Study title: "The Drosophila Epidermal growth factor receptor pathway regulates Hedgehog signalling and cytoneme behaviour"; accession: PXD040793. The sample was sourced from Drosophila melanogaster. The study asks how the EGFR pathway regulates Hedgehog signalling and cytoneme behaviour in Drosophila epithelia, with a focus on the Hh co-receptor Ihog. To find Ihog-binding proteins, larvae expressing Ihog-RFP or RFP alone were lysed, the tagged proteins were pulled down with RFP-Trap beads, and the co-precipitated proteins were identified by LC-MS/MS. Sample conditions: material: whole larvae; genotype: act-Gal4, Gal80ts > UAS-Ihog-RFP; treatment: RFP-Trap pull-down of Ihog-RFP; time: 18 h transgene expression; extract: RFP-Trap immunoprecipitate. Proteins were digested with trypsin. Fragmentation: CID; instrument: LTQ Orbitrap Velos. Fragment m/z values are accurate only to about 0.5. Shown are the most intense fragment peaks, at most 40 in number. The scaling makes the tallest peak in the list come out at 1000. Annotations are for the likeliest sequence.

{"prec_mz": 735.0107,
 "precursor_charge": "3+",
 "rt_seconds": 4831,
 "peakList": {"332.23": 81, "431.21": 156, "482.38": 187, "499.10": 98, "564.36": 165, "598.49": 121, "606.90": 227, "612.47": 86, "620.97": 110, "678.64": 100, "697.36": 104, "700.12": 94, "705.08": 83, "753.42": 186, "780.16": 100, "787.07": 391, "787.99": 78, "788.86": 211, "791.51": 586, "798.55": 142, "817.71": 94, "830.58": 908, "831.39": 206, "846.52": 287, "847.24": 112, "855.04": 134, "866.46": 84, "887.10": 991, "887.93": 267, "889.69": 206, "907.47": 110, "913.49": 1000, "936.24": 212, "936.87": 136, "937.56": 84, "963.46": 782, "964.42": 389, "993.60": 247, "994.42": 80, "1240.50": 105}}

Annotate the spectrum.
m/z 332.23: b3
m/z 431.21: b4
m/z 482.38: y8++
m/z 564.36: b10++
m/z 620.97: b11++
m/z 753.42: y6
m/z 787.07: y13++
m/z 798.55: b14-H2O++
m/z 830.58: y14++
m/z 866.46: y7
m/z 887.10: y15++
m/z 936.87: y16++
m/z 963.46: y8
m/z 993.60: y17++
m/z 1240.50: b11

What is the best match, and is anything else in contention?
  C[+57.0215]GNVISPM[+15.9949]HDIPLYANEEK (very high)